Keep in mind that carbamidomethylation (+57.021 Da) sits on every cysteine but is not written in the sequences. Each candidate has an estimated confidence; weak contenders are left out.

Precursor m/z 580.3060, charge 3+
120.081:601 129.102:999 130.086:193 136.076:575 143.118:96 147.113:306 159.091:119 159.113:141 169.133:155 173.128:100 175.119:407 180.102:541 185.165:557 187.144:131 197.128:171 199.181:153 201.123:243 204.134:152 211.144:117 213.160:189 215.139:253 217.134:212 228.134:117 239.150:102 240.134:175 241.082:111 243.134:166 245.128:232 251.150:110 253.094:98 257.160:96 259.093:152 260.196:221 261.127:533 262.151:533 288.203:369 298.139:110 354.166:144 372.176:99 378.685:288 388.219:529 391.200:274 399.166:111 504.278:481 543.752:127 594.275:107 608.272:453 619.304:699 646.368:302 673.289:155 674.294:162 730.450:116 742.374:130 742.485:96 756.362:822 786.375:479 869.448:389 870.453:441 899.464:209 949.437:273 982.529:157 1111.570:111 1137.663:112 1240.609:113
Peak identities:
y1 +R	175.119
y2 +S	262.151
y4 +LE	504.278
y5 +D	619.304
y6 +H	756.362
y6 2+	378.685
y7 +L	869.448
y8 +I	982.529
y9 +E	1111.570
y10 +E	1240.609
b2 +KQ	257.160
b7	870.453
b2-H2O	239.150
b2-NH3	240.134
b2-H2O 2+	120.081
int. ELE-H2O	354.166
int. ELE	372.176
First choice: KQELEEILHDLESR (high)
Modified residues: none | Chemical formula: C74H123N21O27 | Mass error: +3.7 ppm | Share of listed intensity explained: 33% | Stretches of unproven order: K1-Q2, E3-L4, L11-E12

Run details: The specimen is from Dicentrarchus labrax. Sample details: material: liver; time: 85 days of feeding. Enzyme: trypsin. Measured on Q Exactive.